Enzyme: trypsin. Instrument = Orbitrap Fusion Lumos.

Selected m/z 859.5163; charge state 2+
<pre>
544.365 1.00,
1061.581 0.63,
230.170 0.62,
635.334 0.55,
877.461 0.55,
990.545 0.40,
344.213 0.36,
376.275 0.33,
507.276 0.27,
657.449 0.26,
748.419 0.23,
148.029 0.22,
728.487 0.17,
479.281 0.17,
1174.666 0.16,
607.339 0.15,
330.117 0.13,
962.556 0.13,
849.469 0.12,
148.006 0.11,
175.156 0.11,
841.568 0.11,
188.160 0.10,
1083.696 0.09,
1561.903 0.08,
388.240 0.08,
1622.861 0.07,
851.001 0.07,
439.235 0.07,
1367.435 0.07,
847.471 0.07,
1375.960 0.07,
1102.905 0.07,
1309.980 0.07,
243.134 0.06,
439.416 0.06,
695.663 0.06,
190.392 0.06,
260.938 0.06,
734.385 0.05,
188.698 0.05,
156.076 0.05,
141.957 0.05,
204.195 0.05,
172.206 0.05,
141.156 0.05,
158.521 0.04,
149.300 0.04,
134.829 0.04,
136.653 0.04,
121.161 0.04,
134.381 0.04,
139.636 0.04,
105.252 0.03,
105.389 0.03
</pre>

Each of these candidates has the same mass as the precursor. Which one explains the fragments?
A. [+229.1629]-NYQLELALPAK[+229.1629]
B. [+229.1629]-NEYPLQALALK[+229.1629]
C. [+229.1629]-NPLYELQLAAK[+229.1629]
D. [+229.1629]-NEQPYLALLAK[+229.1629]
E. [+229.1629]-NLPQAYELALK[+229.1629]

Option: A; peptide: [+229.1629]-NYQLELALPAK[+229.1629].

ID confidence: 0.99
Fragment assignments:
m/z 376.275: y1 +K[+229.1629]
m/z 544.365: y3 +PA
m/z 657.449: y4 +L
m/z 728.487: y5 +A
m/z 841.568: y6 +L
m/z 1083.696: y8 +LE
m/z 344.213: b1 +[+229.1629]-N
m/z 507.276: b2 +Y
m/z 635.334: b3 +Q
m/z 748.419: b4 +L
m/z 877.461: b5 +E
m/z 990.545: b6 +L
m/z 1061.581: b7 +A
m/z 1174.666: b8 +L
m/z 479.281: a2
m/z 607.339: a3
m/z 849.469: a5
m/z 962.556: a6
m/z 851.001: prec-NH3(2+)
m/z 243.134: int LE
m/z 230.170: whole tag